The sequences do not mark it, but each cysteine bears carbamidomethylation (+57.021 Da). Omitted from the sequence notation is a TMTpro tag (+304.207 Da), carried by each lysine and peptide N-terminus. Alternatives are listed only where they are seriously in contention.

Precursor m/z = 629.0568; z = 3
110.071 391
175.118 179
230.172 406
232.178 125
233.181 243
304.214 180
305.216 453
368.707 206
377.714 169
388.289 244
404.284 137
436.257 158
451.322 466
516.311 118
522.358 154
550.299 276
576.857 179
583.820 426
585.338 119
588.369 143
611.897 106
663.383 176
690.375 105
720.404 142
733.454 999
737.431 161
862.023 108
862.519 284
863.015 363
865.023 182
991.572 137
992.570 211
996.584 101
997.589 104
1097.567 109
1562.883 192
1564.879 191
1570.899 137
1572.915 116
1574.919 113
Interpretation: MNIGKPNAK, secure, 99%
Modified residues: only the fixed ones
Molecular formula: C65[13C]21H148N16[15N]6O21S
Theoretical neutral mass: 1884.1437 Da
Precursor error: +2.6 ppm
Explained intensity: 35%
Protein match: E1A-binding protein p400 (EP400, Q96L91)
Residues: 1047-1055
Order not fixed by the main ion series: P6-N7
Explained peaks: y(4) (733.454), y(1) (451.322), intact tag (305.216), b(2) (550.299), b(5)++ (576.857), b(3) (663.383), b(1) (436.257), y(2) (522.358), b(4) (720.404), y(6)++ (611.897)

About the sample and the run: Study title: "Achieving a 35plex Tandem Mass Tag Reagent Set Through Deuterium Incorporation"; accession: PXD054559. The biological source of the sample is Homo sapiens. Experimental condition: material: cells. Proteins were subjected to digestion with trypsin. The peptide ions were fragmented by HCD.